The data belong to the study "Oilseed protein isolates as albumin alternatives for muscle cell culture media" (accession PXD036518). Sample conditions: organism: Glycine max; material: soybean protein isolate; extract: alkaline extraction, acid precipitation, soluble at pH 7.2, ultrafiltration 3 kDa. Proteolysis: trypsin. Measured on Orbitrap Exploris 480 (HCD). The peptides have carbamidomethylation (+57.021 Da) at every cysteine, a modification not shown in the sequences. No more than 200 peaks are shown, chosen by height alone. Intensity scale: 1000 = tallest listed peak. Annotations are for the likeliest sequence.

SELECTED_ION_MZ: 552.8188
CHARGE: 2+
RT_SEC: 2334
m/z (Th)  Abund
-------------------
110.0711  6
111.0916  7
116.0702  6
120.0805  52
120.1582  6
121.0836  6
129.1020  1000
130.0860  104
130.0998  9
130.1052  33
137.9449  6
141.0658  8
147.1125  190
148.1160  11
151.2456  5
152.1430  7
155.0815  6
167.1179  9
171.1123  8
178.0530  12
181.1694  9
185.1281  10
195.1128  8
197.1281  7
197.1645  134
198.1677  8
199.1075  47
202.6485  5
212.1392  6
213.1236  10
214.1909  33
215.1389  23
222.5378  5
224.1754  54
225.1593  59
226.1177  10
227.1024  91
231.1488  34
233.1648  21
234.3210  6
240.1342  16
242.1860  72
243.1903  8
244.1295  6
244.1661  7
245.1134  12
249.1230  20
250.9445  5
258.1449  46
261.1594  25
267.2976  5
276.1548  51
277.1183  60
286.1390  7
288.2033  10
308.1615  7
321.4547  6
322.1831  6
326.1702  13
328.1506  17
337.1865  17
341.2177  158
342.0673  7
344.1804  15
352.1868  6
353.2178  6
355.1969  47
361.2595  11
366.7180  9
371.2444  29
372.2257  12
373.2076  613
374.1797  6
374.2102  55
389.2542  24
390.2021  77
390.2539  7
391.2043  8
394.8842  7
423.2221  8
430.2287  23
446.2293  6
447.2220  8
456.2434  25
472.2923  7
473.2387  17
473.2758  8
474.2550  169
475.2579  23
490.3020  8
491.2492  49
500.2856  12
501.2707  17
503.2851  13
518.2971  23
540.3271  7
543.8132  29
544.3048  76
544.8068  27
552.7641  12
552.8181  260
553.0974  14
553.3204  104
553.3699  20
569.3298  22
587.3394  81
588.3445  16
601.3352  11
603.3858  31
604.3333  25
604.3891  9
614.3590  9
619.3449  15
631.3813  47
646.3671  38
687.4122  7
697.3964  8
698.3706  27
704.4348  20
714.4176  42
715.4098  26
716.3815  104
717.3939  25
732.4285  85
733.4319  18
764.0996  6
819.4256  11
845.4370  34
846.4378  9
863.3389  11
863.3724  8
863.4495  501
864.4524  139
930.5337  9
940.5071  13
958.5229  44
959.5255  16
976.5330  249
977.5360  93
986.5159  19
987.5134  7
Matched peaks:
  147.1125 y1+
  276.1548 y2+
  373.2076 y3+
  474.2550 y4+
  587.3394 y5+
  716.3815 y6+
  863.4495 y7+
  976.5330 y8+
  242.1860 b2+
  389.2542 b3+
  518.2971 b4+
  631.3813 b5+
  732.4285 b6+
  366.7180 b6++
  958.5229 b8+
  129.1020 y1-H2O+
  130.0860 y1-NH3+
  258.1449 y2-H2O+
  355.1969 y3-H2O+
  456.2434 y4-H2O+
  569.3298 y5-H2O+
  698.3706 y6-H2O+
  845.4370 y7-H2O+
  423.2221 y7-H2O++
  224.1754 b2-H2O+
  225.1593 b2-NH3+
  371.2444 b3-H2O+
  372.2257 b3-NH3+
  500.2856 b4-H2O+
  501.2707 b4-NH3+
  614.3590 b5-NH3+
  714.4176 b6-H2O+
  940.5071 b8-H2O+
  214.1909 a2+
  361.2595 a3+
  490.3020 a4+
  603.3858 a5+
  704.4348 a6+
  930.5337 a8+
  543.8132 precursor-H2O++
  544.3048 precursor-NH3++
  552.8181 precursor++
  171.1123 internal-TP-CO
  197.1281 internal-IT-H2O
  199.1075 internal-TP
  215.1389 internal-IT
  227.1024 internal-PE
  233.1648 internal-LF-CO
  249.1230 internal-FE-CO
  261.1594 internal-LF
  277.1183 internal-FE
  326.1702 internal-EIT-H2O
  328.1506 internal-TPE
  344.1804 internal-EIT
  390.2021 internal-LFE
  491.2492 internal-FEIT
  503.2851 internal-LFEI
  120.0805 imm. F
  121.0836 imm. F M+1
  130.1052 y1-H2O+ M+1
  148.1160 y1+ M+1
  243.1903 b2+ M+1
  374.2102 y3+ M+1
  390.2539 b3+ M+1
  391.2043 internal-LFE M+1
  475.2579 y4+ M+1
  544.8068 precursor-NH3++ M+1
  553.3204 precursor++ M+1
  588.3445 y5+ M+1
  604.3891 a5+ M+1
  733.4319 b6+ M+1
  846.4378 y7-H2O+ M+1
  864.4524 y7+ M+1
  959.5255 b8+ M+1
  977.5360 y8+ M+1
Best hit: KLFEITPEK - 0.99
Modified residues: none
Precursor error: +0.3 ppm
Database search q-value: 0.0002
Precursor neutral mass: 1103.623 Da